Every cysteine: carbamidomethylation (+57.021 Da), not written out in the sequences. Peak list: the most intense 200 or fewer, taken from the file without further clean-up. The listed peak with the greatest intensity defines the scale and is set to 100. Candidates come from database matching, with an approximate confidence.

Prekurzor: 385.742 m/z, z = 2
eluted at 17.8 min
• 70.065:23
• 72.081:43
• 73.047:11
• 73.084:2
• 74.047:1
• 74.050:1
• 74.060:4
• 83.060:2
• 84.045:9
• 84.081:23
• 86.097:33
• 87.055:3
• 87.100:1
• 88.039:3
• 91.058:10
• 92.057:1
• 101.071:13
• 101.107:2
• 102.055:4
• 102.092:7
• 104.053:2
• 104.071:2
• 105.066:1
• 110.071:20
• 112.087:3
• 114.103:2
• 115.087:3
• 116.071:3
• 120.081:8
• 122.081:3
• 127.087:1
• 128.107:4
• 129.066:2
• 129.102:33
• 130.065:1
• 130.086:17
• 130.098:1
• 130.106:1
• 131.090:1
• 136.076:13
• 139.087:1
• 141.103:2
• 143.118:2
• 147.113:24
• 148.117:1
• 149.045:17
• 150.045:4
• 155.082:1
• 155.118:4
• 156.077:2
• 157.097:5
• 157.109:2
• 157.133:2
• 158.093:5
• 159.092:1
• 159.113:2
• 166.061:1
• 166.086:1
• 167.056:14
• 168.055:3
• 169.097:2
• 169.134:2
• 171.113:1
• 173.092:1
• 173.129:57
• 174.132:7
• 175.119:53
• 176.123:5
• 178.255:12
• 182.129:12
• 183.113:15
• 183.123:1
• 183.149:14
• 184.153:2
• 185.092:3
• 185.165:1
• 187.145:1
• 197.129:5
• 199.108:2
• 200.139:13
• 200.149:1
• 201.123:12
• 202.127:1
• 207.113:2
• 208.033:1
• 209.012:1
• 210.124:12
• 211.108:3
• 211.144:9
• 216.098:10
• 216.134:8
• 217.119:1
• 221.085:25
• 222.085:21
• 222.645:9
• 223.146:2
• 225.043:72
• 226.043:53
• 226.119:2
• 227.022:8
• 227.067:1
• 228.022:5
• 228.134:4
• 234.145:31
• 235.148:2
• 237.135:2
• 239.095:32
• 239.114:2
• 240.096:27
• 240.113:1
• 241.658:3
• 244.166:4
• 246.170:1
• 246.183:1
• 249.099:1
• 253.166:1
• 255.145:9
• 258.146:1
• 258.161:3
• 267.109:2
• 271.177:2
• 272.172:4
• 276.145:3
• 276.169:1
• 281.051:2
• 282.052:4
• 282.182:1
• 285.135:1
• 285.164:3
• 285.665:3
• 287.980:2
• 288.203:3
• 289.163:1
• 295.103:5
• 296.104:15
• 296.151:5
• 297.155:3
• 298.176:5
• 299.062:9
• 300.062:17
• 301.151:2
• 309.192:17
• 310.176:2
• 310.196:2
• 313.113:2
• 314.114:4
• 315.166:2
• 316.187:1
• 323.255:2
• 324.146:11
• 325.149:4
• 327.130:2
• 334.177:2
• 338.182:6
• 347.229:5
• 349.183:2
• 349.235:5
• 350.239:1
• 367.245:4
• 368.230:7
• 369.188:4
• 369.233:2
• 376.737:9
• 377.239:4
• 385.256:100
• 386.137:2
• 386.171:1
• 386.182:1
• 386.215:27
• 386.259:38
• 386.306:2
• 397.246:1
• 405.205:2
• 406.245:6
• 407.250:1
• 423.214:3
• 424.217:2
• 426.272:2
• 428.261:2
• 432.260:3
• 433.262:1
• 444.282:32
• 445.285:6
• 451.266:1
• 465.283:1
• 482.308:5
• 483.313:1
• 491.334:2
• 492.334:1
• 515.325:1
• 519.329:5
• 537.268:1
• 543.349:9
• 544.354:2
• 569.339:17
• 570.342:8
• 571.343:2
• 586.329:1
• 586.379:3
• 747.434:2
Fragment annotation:
m/z 147.113: y1+
m/z 234.145: y2+
m/z 347.229: y3+
m/z 444.282: y4+
m/z 222.645: y4++
m/z 543.349: y5+
m/z 228.134: b2+
m/z 129.102: y1-H2O+
m/z 130.086: y1-NH3+
m/z 216.134: y2-H2O+
m/z 217.119: y2-NH3+
m/z 426.272: y4-H2O+
m/z 210.124: b2-H2O+
m/z 211.108: b2-NH3+
m/z 309.192: b3-H2O+
m/z 310.176: b3-NH3+
m/z 406.245: b4-H2O+
m/z 519.329: b5-H2O+
m/z 101.071: a1+
m/z 200.139: a2+
m/z 376.737: p-H2O++
m/z 298.176: int(PIS)
m/z 397.246: int(VPIS)
m/z 70.065: imm P
m/z 72.081: imm V
m/z 84.045: imm Q-NH3
m/z 84.081: imm K-NH3
m/z 86.097: imm L/I
m/z 101.107: imm K
m/z 73.084: imm V iso1
m/z 87.100: imm L/I iso1
m/z 131.090: y1-NH3+ iso1
m/z 148.117: y1+ iso1
m/z 223.146: y4++ iso1
m/z 235.148: y2+ iso1
m/z 310.196: b3-H2O+ iso1
m/z 377.239: p-H2O++ iso1
m/z 407.250: b4-H2O+ iso1
m/z 445.285: y4+ iso1
m/z 544.354: y5+ iso1
Leading candidate: QVVPISK
Confidence: confident, 98%
Chemical formula: C35H63N9O10
Calculated mass: 769.4698 Da
Intensity explained: 28%
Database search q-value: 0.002

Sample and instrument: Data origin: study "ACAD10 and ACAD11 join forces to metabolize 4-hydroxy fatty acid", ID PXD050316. Sample: Homo sapiens. Experimental condition: material: cell lysate affinity pull-down; extract: anti-HA pull-down. Protein digestion was performed with trypsin. Fragment spectra were generated by HCD and measured on Orbitrap Fusion Lumos.